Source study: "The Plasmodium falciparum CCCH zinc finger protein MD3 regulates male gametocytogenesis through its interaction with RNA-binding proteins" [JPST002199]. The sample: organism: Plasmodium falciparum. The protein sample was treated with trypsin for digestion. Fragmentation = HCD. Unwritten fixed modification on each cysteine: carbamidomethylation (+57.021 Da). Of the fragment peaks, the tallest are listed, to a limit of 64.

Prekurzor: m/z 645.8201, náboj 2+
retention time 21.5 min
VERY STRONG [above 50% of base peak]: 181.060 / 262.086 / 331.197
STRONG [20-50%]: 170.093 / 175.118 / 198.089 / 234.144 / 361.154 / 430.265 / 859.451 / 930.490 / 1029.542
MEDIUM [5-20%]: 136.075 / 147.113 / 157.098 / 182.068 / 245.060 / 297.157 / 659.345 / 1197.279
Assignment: NM(+15.99)VASINDVPSK
Confidence: 99%
Formula: C53H91N15O20S | Precursor mass error: -2.2 ppm | Share of listed intensity explained: 65% | Observed mass: 1289.626 Da | Stretches of unproven order: N1-M2, S5-D8
Matched peaks: y(1) 147.113, b(2)-CH4SO 198.089, y(2) 234.144, b(2)-NH3 245.060, b(2) 262.086, b(3)-CH4SO 297.157, y(3) 331.197, b(3) 361.154, y(4) 430.265, y(8) 859.451, y(9) 930.490